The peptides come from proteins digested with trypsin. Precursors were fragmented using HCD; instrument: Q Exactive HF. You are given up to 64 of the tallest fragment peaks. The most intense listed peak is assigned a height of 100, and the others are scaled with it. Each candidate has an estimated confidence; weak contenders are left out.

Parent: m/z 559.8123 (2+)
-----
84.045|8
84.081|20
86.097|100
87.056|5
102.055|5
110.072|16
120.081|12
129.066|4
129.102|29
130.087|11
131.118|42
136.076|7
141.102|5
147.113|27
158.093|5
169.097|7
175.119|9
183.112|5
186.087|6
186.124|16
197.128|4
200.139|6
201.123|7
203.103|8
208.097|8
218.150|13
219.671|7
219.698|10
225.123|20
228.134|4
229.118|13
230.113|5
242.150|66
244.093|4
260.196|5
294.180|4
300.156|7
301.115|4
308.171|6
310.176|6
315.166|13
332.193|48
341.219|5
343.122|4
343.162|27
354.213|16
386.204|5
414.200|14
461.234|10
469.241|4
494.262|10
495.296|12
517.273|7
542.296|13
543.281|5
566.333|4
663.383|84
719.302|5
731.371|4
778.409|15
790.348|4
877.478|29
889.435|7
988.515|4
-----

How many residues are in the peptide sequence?
The peptide has 9 residues.

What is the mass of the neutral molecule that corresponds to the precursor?
Neutral mass = 2 × (m/z − 1.00728) = 1117.610 Da.

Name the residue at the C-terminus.
Lysine, K.

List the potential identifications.
  LQVDPAK[+57.0215]YK [fairly confident, 90%]

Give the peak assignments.
immonium Q-NH3 at 84.045; immonium K-NH3 at 84.081; immonium L/I at 86.097; y1-H2O at 129.102; y1-NH3 at 130.087; immonium Y at 136.076; internal-PA-CO at 141.102; y1 at 147.113; internal-PA at 169.097; internal-QV-CO at 200.139; b2-NH3 at 225.123; internal-QV at 228.134; b2 at 242.150; y2 at 310.176; y5²⁺ at 332.193; b3 at 341.219; internal-QVD at 343.162; internal-PAK[+57.0215] at 354.213; internal-DPAK[+57.0215] at 469.241; y8-H2O²⁺ at 494.262; y3 at 495.296; internal-PAK[+57.0215]Y at 517.273; y4 at 566.333; y5 at 663.383; y6 at 778.409; y7 at 877.478; y8-NH3 at 988.515

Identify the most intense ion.
That peak, m/z 86.097, is immonium L/I: the immonium ion of leucine or isoleucine.

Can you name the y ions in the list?
y1, y2, y3, y4, y5, y6 and y7.